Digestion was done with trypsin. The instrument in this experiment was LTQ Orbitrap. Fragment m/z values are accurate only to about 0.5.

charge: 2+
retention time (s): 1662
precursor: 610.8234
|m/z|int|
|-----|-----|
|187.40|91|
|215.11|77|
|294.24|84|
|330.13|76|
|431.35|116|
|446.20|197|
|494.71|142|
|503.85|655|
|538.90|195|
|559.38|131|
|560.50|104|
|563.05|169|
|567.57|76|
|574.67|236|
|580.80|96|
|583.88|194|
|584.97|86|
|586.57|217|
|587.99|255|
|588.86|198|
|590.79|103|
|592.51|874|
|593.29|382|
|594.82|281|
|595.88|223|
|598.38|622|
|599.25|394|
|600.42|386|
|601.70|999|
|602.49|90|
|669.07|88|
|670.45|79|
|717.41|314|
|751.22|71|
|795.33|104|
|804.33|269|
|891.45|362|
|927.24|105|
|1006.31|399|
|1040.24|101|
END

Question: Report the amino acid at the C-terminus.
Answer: Arginine [R].

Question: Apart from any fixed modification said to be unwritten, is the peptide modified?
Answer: Yes. What should be reported: a heavy SILAC label on R11.

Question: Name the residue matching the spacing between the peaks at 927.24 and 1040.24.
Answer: Delta = 113.00; match: leucine or isoleucine (L/I) (residue mass 113.08).

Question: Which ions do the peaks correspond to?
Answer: 294.24 [y2]; 431.35 [y3]; 559.38 [y4]; 717.41 [y6]; 804.33 [y7]; 891.45 [y8]; 446.20 [y8(2+)]; 1006.31 [y9]; 503.85 [y9(2+)]; 215.11 [b2]; 330.13 [b3]; 927.24 [b9]; 1040.24 [b10]; 601.70 [prec-H2O(2+)]

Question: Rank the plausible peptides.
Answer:
#1 TLDSSGTQHLR[Label:13C(6)] (confidence 0.99)

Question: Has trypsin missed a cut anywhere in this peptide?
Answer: None were missed.

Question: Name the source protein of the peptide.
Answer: BUD13 homolog (Bud13, Q8R149), residues 281 to 291.

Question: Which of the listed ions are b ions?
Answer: b2, b3, b9 and b10.

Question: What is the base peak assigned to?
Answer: For m/z 601.70, the assignment is prec-H2O(2+): the whole peptide after loss of water.